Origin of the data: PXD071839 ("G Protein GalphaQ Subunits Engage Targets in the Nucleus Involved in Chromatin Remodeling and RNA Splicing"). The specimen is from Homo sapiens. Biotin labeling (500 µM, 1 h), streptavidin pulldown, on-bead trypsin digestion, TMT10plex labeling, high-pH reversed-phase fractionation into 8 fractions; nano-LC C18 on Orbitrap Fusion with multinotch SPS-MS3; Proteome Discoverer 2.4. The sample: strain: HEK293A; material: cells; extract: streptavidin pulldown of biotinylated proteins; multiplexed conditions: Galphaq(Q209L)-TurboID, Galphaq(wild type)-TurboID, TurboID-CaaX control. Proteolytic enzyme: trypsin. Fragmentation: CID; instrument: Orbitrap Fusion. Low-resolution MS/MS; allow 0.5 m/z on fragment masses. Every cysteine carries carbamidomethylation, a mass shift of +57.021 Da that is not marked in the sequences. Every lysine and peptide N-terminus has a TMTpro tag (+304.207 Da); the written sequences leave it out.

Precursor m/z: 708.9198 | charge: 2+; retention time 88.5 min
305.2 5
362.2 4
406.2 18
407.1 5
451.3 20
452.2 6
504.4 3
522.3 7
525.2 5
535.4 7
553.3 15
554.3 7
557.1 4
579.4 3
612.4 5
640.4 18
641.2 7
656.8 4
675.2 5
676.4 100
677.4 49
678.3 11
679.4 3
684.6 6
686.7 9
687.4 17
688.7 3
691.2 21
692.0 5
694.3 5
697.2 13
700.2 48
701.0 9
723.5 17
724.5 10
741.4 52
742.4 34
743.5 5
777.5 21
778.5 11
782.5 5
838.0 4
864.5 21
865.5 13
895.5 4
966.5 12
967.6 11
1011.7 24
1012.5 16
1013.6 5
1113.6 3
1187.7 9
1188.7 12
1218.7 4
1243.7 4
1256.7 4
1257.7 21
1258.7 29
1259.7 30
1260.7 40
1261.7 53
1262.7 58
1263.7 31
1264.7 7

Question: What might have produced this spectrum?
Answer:
#1 TFSTPGAK (prob. 99%)

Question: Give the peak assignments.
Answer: y1 (451.3), y2 (522.3), y3 (579.4), y4 (676.4), y5 (777.5), y6 (864.5), y7 (1011.7), b1 (406.2), b2 (553.3), b3 (640.4), b4 (741.4), b6 (895.5), b7 (966.5), y2-H2O (504.4), b2-H2O (535.4), b4-H2O (723.5), a3 (612.4), precursor-H2O^2 (700.2), b1 iso1 (407.1), y1 iso1 (452.2), b3 iso1 (641.2), y4 iso1 (677.4), b4-H2O iso1 (724.5), y5 iso1 (778.5), y6 iso1 (865.5), y7 iso1 (1012.5)